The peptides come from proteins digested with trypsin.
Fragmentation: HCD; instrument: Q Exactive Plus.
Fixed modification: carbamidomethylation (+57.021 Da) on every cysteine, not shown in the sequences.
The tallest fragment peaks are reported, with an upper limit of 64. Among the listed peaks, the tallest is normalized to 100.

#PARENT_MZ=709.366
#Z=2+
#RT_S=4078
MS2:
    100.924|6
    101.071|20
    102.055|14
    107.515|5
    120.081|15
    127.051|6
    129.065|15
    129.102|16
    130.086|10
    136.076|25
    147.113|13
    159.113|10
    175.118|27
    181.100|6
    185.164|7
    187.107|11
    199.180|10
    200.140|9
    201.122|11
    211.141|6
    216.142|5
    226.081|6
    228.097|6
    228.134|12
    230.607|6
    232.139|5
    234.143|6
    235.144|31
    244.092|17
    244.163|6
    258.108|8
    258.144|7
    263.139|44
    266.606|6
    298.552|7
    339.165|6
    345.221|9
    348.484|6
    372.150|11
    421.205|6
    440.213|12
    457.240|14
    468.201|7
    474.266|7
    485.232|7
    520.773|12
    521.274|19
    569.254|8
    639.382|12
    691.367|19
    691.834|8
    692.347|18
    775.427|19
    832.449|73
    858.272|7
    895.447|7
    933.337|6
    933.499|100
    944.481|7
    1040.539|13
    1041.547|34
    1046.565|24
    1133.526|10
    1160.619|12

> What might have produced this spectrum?
GAENLTGSTLEGLR
Conf.: 99%

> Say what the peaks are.
y1 175.118, y3 345.221, y4 474.266, y7 775.427, y8 832.449, y9 933.499, y10 1046.565, y11 1160.619, b2 129.065, b3 258.108, b4 372.150, b5 485.232, y4-NH3 457.240, b5-NH3 468.201, b6-NH3 569.254, a2 101.071, internal NL-CO 200.140, internal EN-H2O 226.081, internal NL 228.134, internal EN 244.092, imm(E) 102.055

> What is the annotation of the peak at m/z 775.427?
m/z 775.427 is assigned as y7, that is, the last 7 residues (STLEGLR), charge 1+.

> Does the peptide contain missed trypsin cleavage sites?
No missed sites.